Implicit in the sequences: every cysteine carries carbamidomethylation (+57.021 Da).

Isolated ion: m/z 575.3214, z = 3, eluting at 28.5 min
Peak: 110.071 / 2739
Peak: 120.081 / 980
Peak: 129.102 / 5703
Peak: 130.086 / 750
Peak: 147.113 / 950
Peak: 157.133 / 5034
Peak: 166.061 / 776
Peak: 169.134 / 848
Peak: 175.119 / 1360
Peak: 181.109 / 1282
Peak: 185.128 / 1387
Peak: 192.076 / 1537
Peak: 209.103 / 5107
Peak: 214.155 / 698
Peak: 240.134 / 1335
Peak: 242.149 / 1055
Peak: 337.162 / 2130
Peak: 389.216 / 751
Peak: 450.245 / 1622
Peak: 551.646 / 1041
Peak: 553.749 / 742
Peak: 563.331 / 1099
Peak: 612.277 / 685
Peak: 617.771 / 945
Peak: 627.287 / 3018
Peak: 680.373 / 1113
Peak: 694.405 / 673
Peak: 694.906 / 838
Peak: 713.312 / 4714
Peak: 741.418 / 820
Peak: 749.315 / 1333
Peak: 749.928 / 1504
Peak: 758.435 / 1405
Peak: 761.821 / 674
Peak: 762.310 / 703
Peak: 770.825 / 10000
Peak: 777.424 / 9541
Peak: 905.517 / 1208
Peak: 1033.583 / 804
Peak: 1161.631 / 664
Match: AHQILQQKPTQYLR, probability 0.90
Mods: none
Share of listed intensity explained: 46%
Backbone bonds with an ion: 10 of 13
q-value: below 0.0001
Order not fixed by the main ion series: T10-L13
Matched peaks:
m/z 777.42: y6
m/z 209.10: b2
m/z 110.07: immonium H
m/z 337.16: b3
m/z 450.25: b4
m/z 749.93: y12-17^2
m/z 758.44: y12^2
m/z 175.12: y1
m/z 181.11: a2
m/z 905.52: y7
m/z 680.37: y5
m/z 563.33: b5
m/z 242.15: int QI
m/z 551.65: y13^3
m/z 694.91: y11^2 iso1
m/z 1033.58: y8
m/z 389.22: y6^2
m/z 214.16: int QI-28
m/z 694.41: y11^2
m/z 1161.63: y9

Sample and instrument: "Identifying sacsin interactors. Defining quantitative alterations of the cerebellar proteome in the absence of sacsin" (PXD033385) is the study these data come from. The study's record names Homo sapiens and Mus musculus. Peptides were generated by digestion with trypsin. Which fragmentation method? HCD.